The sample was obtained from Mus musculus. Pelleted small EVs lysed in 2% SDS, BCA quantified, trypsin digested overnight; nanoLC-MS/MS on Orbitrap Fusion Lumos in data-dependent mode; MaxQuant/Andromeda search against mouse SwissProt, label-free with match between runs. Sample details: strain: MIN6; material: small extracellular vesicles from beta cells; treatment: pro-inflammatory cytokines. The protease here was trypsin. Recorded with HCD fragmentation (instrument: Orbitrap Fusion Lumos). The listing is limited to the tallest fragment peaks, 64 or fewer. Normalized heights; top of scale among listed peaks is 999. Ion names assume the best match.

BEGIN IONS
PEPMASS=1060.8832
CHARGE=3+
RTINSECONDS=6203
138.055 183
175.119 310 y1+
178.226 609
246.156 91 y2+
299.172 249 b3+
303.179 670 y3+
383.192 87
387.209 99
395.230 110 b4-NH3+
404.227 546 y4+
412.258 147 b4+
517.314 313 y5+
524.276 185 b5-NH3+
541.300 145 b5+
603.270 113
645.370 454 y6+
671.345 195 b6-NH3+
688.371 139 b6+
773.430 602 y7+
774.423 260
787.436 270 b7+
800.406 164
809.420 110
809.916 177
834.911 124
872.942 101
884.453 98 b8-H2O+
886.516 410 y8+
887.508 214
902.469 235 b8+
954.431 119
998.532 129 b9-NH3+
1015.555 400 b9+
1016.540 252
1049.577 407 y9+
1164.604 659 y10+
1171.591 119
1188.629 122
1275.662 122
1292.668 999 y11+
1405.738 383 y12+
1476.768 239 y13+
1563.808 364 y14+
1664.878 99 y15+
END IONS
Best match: QGLLEFVDITATNNTSAIQDYLQQLTGAR, probability 0.99
PTMs: none | Formula: C138H222N38O48 | Calculated monoisotopic mass: 3179.6099 Da | Cleavages seen: 22 of 28 | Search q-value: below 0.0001 | Precursor neutral mass: 3179.628 Da | Order not shown by the fragments: Q1-L3, T10-N14